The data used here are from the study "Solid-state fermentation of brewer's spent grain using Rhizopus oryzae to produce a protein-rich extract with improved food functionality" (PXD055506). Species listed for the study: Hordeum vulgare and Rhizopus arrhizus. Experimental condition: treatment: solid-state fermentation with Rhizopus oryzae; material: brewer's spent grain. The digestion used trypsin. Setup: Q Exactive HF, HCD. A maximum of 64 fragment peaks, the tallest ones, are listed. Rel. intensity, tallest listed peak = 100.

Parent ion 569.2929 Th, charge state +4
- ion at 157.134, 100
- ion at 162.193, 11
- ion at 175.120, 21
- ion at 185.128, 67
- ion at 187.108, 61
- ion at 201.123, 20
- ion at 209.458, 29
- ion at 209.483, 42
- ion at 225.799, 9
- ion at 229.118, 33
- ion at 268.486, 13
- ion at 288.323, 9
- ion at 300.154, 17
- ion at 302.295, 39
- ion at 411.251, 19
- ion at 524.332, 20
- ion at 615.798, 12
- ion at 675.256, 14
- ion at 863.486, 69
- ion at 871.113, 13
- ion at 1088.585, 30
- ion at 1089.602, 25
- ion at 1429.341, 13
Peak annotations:
a2+	157.134
y7+	863.486
b2+	185.128
int. LD	229.118
y9+	1088.585
y1+	175.120
int. LD-CO	201.123
y4+	524.332
y3+	411.251
int. ALD	300.154
What it could be:
1) LALDVFNEHM(+15.99)PQPNQIHVR (highly likely, 90%)
Mass error: +2.2 ppm | Explained intensity: 58% | Backbone bonds with an ion: 6 of 18 | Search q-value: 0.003 | Precursor neutral mass: 2273.142 Da